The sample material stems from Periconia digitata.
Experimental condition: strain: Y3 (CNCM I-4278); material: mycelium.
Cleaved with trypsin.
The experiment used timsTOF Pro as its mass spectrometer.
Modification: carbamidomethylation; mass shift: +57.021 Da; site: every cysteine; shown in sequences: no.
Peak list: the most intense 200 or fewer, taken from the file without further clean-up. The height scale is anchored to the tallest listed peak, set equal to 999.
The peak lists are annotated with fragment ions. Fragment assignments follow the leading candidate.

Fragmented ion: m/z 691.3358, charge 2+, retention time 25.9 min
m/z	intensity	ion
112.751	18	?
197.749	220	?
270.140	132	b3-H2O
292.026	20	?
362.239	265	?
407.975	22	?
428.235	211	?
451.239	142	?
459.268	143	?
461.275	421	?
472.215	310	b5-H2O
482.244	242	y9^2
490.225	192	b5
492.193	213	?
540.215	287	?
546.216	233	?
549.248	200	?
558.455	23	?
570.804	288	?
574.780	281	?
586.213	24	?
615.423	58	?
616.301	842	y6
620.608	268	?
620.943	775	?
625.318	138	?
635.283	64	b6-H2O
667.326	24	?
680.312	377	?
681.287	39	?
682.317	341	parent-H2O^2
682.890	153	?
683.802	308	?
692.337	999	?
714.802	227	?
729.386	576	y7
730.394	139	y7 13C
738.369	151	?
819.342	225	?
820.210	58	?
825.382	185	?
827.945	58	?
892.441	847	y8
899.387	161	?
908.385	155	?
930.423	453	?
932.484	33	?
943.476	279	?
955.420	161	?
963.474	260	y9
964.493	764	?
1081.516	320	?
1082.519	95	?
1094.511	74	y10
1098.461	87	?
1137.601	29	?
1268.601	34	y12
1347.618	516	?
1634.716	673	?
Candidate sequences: {"LSSMAYLEGASPR": "confident, 99%"}
Modified residues: none
Elemental formula: C59H96N16O20S
Bonds covered: 6 of 12
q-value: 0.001
Protein match: Uncharacterized protein (PDIGIT_LOCUS1614, A0A9W4XEB1)
Residues: 105-117
Species: Periconia digitata
Stretches of unproven order: E8-R13